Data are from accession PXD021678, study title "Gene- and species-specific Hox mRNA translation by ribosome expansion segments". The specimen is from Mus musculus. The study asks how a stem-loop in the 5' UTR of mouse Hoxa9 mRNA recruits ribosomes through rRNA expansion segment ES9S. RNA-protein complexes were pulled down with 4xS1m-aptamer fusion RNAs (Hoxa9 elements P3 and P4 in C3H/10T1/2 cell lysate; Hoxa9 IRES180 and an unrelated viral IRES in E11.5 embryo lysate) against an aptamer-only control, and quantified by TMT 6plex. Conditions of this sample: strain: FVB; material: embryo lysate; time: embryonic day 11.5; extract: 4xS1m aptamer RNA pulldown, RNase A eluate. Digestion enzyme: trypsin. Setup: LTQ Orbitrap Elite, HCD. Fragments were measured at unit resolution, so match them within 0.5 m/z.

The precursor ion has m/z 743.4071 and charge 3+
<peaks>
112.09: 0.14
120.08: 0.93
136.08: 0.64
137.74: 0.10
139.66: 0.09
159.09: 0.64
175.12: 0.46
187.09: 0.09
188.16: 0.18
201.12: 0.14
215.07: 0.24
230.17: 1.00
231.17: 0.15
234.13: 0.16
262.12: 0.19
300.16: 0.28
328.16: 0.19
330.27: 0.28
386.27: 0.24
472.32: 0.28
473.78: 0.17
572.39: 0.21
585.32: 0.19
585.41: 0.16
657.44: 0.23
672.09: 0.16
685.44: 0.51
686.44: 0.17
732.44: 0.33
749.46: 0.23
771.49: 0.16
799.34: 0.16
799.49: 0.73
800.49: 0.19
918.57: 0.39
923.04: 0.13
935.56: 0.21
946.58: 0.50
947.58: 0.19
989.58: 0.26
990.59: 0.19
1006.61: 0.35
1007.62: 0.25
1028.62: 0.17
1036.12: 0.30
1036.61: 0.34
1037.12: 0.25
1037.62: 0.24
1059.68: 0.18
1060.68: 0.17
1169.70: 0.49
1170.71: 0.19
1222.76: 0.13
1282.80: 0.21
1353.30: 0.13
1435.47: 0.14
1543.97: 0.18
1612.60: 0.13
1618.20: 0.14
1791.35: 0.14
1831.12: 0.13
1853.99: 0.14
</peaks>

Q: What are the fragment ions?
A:
imm F	120.08
imm Y	136.08
imm W	159.09
y1	175.12
a2	187.09
b2	215.07
a3	300.16
b3	328.16
b6(2+)	473.78
y3-NH3	572.39
y7(2+)	585.32
a4	657.44
y12(3+)	672.09
b4	685.44
b4+i	686.44
y4-NH3	732.44
y4	749.46
a5	771.49
b5	799.49
b5+i	800.49
a6 or y5-NH3	918.57
y5	935.56
b6	946.58
b6+i	947.58
y6-NH3	989.58
y6-NH3+i	990.59
y6	1006.61
b7	1059.68
y7	1169.70
y7+i	1170.71
b8	1222.76
y8	1282.80
y10	1543.97

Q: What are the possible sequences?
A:
  (+42.01)-GDIK(+229.16)NFLYAWC(+57.02)GK(+229.16)R (0.99)

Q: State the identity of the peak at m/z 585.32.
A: It is y7(2+) at m/z 585.32: the last 7 residues (YAWCGKR), charge 2+.

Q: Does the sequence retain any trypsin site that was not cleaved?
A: It contains 2, located after K4 and K13.

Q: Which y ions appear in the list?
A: y1, y4, y5, y6, y7, y8, y10 and y12.

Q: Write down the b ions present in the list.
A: b2, b3, b4, b5, b6, b7 and b8.